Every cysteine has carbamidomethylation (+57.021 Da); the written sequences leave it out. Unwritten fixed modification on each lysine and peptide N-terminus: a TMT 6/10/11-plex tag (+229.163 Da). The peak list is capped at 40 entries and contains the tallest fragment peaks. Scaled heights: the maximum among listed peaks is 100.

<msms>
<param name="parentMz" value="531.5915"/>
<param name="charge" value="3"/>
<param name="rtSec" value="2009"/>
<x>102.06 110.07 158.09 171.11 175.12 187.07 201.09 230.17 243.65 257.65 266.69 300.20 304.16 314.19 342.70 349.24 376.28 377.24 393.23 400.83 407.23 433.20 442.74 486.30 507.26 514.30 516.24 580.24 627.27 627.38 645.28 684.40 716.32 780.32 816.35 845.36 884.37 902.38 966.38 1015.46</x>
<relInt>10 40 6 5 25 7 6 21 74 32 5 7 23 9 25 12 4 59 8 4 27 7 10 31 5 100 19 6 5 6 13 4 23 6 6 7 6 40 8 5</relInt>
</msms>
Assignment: FHLGEAEM[Oxidation]EER
Probability: 99%
Not ruled out: none in contention
Monoisotopic mass: 1591.7503 Da | Share of listed intensity explained: 83% | Backbone bonds with an ion: 10 of 10 | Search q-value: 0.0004
Assignments: 102.06 Imm-E; 110.07 Imm-H; 158.09 y1-NH3; 171.11 internal LG; 175.12 y1; 187.07 internal GE; 201.09 internal EA; 230.17 tag ion; 257.65 b2^2+; 304.16 y2; 314.19 b3^2+; 342.70 b4^2+; 349.24 a1; 377.24 b1; 407.23 b5^2+; 433.20 y3; 442.74 b6^2+; 486.30 a2; 507.26 b7^2+; 514.30 b2; 516.24 y4-CH4SO; 580.24 y4; 627.38 b3; 645.28 y5-CH4SO; 684.40 b4; 716.32 y6-CH4SO; 780.32 y6; 845.36 y7-CH4SO; 902.38 y8-CH4SO; 966.38 y8; 1015.46 y9-CH4SO

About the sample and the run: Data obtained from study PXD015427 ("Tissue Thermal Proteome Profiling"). Source organism: Rattus norvegicus. Enzyme: trypsin. Acquisition: HCD on Q Exactive.